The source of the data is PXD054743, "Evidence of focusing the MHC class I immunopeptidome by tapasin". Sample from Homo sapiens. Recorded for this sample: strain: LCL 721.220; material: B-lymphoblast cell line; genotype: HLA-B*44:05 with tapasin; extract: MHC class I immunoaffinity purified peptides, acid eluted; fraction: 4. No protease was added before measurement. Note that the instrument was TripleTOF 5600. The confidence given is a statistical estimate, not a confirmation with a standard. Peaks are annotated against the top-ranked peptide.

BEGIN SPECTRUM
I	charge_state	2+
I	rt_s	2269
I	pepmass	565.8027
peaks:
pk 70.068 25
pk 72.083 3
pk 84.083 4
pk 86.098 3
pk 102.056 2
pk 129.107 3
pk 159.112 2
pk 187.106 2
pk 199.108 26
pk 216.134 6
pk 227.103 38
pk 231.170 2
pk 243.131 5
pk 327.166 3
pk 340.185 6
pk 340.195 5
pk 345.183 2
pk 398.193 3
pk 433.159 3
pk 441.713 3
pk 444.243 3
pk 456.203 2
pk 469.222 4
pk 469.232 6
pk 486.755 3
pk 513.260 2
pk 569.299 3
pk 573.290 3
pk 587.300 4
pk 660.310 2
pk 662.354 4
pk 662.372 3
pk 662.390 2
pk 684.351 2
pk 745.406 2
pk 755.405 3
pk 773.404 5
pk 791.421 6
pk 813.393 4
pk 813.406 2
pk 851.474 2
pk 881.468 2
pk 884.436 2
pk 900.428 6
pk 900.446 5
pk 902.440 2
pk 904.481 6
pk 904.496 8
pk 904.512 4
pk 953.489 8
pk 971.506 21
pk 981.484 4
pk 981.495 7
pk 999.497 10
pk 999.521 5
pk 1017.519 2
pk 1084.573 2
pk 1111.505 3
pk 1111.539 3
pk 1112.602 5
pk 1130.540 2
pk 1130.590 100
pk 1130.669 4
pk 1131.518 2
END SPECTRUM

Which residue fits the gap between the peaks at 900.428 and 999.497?
The residue matching the gap of 99.069 is valine (V), residue mass 99.068.

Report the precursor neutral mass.
That works out to 1129.591 Da: (m/z − 1.00728) × 2.

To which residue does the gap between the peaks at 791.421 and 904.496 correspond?
Here the gap is 113.075, a match for leucine or isoleucine (L/I) with its residue mass of 113.084.

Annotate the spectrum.
231.170 y(2) | 662.372 y(6) | 791.421 y(7) | 904.496 y(8) | 227.103 b(2) | 340.185 b(3) | 469.232 b(4) | 684.351 b(6) | 813.393 b(7) | 900.428 b(8) | 999.497 b(9) | 773.404 y(7)-H2O | 444.243 y(8)-NH3(2+) | 398.193 b(7)-H2O(2+) | 441.713 b(8)-H2O(2+) | 981.484 b(9)-H2O | 199.108 a(2) | 971.506 a(9) | 1130.590 prec | 72.083 imm. V | 86.098 imm. L/I | 102.056 imm. E

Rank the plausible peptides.
PELESKESVL - 99%